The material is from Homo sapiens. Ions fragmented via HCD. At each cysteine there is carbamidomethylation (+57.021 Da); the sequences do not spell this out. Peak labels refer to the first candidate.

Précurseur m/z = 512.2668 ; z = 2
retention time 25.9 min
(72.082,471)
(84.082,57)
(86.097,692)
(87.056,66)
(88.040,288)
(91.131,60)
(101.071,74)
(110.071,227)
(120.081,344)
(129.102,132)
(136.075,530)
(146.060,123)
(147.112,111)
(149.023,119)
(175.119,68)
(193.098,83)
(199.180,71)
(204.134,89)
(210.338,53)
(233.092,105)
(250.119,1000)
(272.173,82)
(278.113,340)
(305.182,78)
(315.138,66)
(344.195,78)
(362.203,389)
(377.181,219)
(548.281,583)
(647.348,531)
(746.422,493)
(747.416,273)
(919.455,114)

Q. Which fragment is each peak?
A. 147.112 y1 +K | 204.134 y2 +G | 305.182 y3 +T | 362.203 y4 +G | 548.281 y5 +W | 647.348 y6 +V | 746.422 y7 +V | 278.113 b2 +NY | 377.181 b3 +V | 129.102 y1-H2O | 344.195 y4-H2O | 87.056 a1 | 250.119 a2 | 72.082 imm. V | 84.082 imm. K-NH3 | 136.075 imm. Y

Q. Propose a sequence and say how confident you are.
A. NYVVWGTGK
Confidence in the match: 99%